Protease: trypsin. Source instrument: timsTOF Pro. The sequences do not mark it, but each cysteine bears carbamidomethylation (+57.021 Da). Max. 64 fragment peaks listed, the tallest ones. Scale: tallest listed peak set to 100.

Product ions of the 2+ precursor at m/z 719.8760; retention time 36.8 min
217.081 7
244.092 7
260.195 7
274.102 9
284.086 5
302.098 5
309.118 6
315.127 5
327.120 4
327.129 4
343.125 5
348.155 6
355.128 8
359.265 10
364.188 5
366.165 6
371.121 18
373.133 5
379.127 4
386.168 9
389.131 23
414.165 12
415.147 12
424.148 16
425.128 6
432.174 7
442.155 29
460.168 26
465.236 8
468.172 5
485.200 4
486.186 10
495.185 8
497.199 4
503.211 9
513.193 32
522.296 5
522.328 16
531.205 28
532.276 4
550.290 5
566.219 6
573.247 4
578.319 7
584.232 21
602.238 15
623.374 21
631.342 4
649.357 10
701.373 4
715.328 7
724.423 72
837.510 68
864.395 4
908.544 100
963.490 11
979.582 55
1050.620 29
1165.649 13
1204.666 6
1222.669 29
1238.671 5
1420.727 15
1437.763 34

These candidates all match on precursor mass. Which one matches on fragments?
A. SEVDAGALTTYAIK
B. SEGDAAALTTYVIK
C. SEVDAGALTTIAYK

Choice B (SEGDAAALTTYVIK). Per candidate, the matched b and y ions number 3 for A, 18 for B and 2 for C.

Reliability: firm, 99%
Marked peaks:
| m/z | ion |
|---|---|
| 217.081 | b2 |
| 244.092 | internal GDA |
| 260.195 | y2 |
| 274.102 | b3 |
| 284.086 | internal EGD-H2O |
| 302.098 | internal EGD |
| 348.155 | internal TTY-H2O |
| 359.265 | y3 |
| 364.188 | internal TYV |
| 366.165 | internal TTY |
| 371.121 | b4-H2O |
| 373.133 | internal EGDA |
| 389.131 | b4 |
| 432.174 | a5 |
| 442.155 | b5-H2O |
| 460.168 | b5 |
| 465.236 | internal TTYV |
| 503.211 | a6 |
| 513.193 | b6-H2O |
| 522.328 | y4 |
| 531.205 | b6 |
| 584.232 | b7-H2O |
| 602.238 | b7 |
| 623.374 | y5 |
| 715.328 | b8 |
| 724.423 | y6 |
| 837.510 | y7 |
| 908.544 | y8 |
| 979.582 | y9 |
| 1050.620 | y10 |
| 1165.649 | y11 |
| 1204.666 | y12-H2O |
| 1222.669 | y12 |